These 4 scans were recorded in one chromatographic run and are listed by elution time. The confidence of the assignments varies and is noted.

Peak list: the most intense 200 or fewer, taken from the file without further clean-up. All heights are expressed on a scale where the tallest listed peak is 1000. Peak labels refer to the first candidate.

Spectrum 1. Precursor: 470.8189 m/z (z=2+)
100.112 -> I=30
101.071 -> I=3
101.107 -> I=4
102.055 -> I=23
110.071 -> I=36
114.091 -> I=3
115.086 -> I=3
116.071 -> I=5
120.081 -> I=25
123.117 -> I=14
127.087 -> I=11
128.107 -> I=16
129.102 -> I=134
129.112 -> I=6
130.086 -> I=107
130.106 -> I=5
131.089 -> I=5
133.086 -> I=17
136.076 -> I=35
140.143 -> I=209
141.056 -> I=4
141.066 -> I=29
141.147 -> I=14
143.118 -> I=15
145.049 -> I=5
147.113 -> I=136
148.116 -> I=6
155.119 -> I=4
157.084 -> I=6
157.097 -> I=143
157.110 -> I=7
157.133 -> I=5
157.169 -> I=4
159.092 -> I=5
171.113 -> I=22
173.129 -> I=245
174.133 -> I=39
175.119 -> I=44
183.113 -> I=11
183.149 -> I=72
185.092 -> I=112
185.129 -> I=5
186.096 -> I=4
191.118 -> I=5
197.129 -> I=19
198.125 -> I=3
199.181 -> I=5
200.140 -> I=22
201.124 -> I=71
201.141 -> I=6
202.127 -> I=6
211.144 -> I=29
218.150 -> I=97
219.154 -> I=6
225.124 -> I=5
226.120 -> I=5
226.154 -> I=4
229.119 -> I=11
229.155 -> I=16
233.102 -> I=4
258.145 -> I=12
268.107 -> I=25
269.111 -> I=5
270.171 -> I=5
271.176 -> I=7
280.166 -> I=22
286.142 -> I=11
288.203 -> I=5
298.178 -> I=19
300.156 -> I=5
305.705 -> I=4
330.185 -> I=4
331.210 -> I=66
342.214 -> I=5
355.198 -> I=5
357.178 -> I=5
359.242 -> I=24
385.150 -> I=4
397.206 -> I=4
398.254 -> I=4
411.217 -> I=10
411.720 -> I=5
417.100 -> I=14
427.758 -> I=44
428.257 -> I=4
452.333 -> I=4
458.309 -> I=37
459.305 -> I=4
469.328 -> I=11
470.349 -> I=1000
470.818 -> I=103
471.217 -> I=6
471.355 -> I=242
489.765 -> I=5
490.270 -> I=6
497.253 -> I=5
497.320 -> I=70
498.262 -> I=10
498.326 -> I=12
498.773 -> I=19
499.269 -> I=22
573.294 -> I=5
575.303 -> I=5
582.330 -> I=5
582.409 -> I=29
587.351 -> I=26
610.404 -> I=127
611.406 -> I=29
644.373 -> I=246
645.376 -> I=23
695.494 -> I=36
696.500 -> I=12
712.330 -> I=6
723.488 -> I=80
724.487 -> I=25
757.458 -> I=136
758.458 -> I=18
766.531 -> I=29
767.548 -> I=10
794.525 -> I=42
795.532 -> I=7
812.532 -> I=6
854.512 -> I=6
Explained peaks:
m/z 147.113: y1
m/z 218.150: y2
m/z 398.254: b3
m/z 497.320: b4
m/z 610.404: b5
m/z 305.705: b5^2
m/z 723.488: b6
m/z 794.525: b7
m/z 129.102: y1-H2O
m/z 130.086: y1-NH3
m/z 200.140: y2-H2O
m/z 201.124: y2-NH3
m/z 469.328: a4
m/z 582.409: a5
m/z 695.494: a6
m/z 766.531: a7
m/z 470.818: precursor^2
m/z 101.107: Imm-K
m/z 129.112: Imm-R
m/z 130.106: y1-H2O M+1
m/z 131.089: y1-NH3 M+1
m/z 148.116: y1 M+1
m/z 201.141: y2-H2O M+1
m/z 202.127: y2-NH3 M+1
m/z 219.154: y2 M+1
m/z 498.326: b4 M+1
m/z 611.406: b5 M+1
m/z 696.500: a6 M+1
m/z 724.487: b6 M+1
m/z 795.532: b7 M+1
Rank 1: (+57.02)-RALVILAK
Match confidence: unlikely, 30%
Also possible: none of these, likely, 70%

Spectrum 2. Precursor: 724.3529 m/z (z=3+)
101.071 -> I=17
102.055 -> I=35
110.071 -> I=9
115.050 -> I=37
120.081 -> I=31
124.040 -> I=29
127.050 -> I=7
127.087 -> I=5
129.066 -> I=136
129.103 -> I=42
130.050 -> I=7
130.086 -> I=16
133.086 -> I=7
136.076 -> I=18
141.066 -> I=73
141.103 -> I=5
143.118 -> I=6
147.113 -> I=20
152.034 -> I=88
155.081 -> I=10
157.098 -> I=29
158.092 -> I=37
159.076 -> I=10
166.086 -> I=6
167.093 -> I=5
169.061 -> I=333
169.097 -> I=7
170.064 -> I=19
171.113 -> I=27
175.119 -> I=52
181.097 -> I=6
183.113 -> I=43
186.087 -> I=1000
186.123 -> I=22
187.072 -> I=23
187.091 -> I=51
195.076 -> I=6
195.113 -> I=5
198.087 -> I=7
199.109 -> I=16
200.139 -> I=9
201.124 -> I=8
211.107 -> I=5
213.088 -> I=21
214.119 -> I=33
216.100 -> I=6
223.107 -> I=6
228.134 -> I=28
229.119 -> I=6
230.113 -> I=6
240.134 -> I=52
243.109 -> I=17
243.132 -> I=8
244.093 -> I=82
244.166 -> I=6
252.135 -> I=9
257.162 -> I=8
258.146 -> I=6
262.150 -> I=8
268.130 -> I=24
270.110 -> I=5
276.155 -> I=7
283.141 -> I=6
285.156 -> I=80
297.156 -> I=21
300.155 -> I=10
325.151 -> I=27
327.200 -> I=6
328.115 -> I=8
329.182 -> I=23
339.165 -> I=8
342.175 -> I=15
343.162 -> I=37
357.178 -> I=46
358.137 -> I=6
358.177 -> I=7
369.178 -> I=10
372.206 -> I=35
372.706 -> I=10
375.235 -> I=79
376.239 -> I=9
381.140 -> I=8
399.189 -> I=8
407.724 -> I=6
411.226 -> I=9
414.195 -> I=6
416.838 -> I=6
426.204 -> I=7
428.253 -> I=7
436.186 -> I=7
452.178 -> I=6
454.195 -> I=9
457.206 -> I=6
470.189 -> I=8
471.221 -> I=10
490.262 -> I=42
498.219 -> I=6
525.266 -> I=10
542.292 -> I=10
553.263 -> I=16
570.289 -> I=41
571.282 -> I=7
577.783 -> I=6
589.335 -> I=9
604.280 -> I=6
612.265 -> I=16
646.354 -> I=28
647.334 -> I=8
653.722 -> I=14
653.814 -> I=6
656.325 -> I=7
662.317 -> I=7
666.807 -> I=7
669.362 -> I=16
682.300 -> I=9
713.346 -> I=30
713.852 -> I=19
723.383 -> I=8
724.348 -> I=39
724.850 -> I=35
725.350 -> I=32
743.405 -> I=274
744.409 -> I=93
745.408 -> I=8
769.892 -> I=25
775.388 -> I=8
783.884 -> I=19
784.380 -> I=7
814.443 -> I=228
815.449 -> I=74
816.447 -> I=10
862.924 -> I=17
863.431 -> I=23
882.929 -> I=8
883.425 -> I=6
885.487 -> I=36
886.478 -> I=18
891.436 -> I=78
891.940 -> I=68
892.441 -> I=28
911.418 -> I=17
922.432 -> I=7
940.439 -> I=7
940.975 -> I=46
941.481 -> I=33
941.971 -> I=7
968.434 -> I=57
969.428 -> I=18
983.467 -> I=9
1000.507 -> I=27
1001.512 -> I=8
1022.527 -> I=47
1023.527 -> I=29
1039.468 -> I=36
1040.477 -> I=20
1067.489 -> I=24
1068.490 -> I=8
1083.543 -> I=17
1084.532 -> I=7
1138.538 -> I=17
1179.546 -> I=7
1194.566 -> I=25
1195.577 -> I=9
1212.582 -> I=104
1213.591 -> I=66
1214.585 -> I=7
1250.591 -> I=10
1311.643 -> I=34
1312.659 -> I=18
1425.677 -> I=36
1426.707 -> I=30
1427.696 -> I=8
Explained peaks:
m/z 175.119: y1
m/z 262.150: y2
m/z 375.235: y3
m/z 490.262: y4
m/z 589.335: y5
m/z 646.354: y6
m/z 743.405: y7
m/z 372.206: y7^2
m/z 814.443: y8
m/z 407.724: y8^2
m/z 885.487: y9
m/z 1000.507: y10
m/z 186.087: b2
m/z 285.156: b3
m/z 342.175: b4
m/z 169.061: b2-NH3
m/z 268.130: b3-NH3
m/z 325.151: b4-NH3
m/z 158.092: a2
m/z 257.162: a3
m/z 724.348: precursor^3
m/z 115.050: internal GG
m/z 127.087: internal PG-CO
m/z 129.103: internal VG-CO
m/z 141.103: internal AP-CO
m/z 155.081: internal PG
m/z 157.098: internal VG
m/z 159.076: internal DA-CO
m/z 169.097: internal AP
m/z 183.113: internal LS-H2O
m/z 186.123: internal NV-CO
m/z 187.072: internal DA
m/z 200.139: internal QV-CO
m/z 201.124: internal LS
m/z 211.107: internal VE-H2O
m/z 214.119: internal NV
m/z 216.100: internal GE(+57.02)-CO
m/z 228.134: internal QV
m/z 229.119: internal VE
m/z 240.134: internal AAP
m/z 244.093: internal GE(+57.02)
m/z 297.156: internal AAPG
m/z 300.155: internal E(+57.02)I
m/z 327.200: internal INV
m/z 339.165: internal GE(+57.02)I-H2O
m/z 343.162: internal NVE
m/z 357.178: internal GE(+57.02)I
m/z 369.178: internal PGVD
m/z 471.221: internal GE(+57.02)IN
m/z 101.071: Imm-Q
m/z 102.055: Imm-E
m/z 170.064: b2-NH3 M+1
m/z 187.091: b2 M+1
m/z 372.706: y7^2 M+1
m/z 376.239: y3 M+1
m/z 744.409: y7 M+1
m/z 745.408: y7 M+2
m/z 815.449: y8 M+1
m/z 816.447: y8 M+2
m/z 1001.512: y10 M+1
Rank 1: GQVGGE(+57.02)INVEMDAAPGVDLSR
Match confidence: unlikely, 20%
Also possible: GQVGGEINVEM(+57.02)DAAPGVDLSR, unlikely, 20%; GQVGGEINVE(+57.02)MDAAPGVDLSR, unlikely, 20%; none of these, possible, 40%
The fragments leave the site open.

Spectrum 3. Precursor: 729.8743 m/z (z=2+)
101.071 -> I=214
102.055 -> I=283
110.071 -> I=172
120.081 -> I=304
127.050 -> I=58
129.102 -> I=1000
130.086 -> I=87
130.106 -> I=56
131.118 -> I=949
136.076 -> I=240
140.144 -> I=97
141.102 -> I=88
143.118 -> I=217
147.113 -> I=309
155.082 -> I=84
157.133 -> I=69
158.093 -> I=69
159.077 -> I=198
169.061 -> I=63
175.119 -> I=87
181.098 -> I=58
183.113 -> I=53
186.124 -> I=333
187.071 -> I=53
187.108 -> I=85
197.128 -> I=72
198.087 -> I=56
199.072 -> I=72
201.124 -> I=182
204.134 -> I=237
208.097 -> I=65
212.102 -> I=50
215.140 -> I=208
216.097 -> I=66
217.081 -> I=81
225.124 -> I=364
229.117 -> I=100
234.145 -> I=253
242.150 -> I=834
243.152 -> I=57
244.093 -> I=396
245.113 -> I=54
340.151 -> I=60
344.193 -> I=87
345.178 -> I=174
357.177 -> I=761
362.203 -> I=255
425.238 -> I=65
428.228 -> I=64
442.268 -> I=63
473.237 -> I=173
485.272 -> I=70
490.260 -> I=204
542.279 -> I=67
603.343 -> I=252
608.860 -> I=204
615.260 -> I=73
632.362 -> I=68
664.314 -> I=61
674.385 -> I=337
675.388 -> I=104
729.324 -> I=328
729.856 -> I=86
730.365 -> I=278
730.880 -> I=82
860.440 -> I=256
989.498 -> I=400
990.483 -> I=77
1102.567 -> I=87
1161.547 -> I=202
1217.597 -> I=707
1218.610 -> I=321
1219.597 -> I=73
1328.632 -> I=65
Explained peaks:
m/z 147.113: y1
m/z 234.145: y2
m/z 362.203: y3
m/z 490.260: y4
m/z 603.343: y5
m/z 674.385: y6
m/z 860.440: y7
m/z 989.498: y8
m/z 1102.567: y9
m/z 1217.597: y10
m/z 242.150: b2
m/z 357.177: b3
m/z 129.102: y1-H2O
m/z 130.086: y1-NH3
m/z 344.193: y3-H2O
m/z 345.178: y3-NH3
m/z 473.237: y4-NH3
m/z 1328.632: y11-NH3
m/z 664.314: y11-H2O^2
m/z 225.124: b2-NH3
m/z 340.151: b3-NH3
m/z 198.087: internal QS-H2O
m/z 201.124: internal DL-CO
m/z 216.097: internal QS
m/z 229.117: internal DL
m/z 244.093: internal QD
m/z 101.071: Imm-Q
m/z 102.055: Imm-E
m/z 130.106: y1-H2O M+1
m/z 243.152: b2 M+1
m/z 675.388: y6 M+1
m/z 1218.610: y10 M+1
Rank 1: LQDLEE(+57.02)ALQQSK
Match confidence: likely, 70%
Also possible: none of these, unlikely, 30%

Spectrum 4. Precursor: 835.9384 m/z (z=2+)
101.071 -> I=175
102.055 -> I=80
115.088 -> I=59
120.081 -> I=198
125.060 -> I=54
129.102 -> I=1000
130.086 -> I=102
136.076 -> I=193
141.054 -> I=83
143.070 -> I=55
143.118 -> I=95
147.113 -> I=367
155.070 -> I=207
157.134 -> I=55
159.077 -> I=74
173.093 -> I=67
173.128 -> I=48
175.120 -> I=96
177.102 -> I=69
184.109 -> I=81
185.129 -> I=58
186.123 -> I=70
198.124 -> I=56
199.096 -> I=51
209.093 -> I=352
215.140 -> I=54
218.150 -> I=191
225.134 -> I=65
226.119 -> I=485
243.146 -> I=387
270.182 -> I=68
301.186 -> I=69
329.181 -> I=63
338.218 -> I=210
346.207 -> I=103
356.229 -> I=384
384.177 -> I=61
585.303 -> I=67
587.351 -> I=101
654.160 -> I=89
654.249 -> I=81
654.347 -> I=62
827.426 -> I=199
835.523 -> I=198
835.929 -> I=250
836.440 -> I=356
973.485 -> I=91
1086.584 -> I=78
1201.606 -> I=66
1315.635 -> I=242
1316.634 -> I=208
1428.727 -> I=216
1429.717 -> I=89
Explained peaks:
m/z 147.113: y1
m/z 218.150: y2
m/z 346.207: y3
m/z 587.351: y5
m/z 973.485: y8
m/z 1086.584: y9
m/z 1201.606: y10
m/z 1315.635: y11
m/z 1428.727: y12
m/z 243.146: b2
m/z 356.229: b3
m/z 585.303: b5
m/z 827.426: b7
m/z 129.102: y1-H2O
m/z 130.086: y1-NH3
m/z 329.181: y3-NH3
m/z 225.134: b2-H2O
m/z 226.119: b2-NH3
m/z 338.218: b3-H2O
m/z 157.134: internal AL-CO
m/z 185.129: internal AL
m/z 101.071: Imm-Q
m/z 102.055: Imm-E
m/z 1316.634: y11 M+1
Rank 1: NKLNDLEE(+57.02)ALQQAK
Match confidence: likely, 70%
Also possible: none of these, unlikely, 30%

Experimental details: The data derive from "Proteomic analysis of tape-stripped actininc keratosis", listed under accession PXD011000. Derived from Homo sapiens. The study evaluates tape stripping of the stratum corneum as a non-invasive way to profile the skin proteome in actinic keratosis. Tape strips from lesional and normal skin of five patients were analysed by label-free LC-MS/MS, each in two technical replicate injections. Conditions of this sample: material: skin stratum corneum (tape strip); clinical group: normal skin. enzyme=trypsin. How were the spectra acquired? On Q Exactive, using HCD.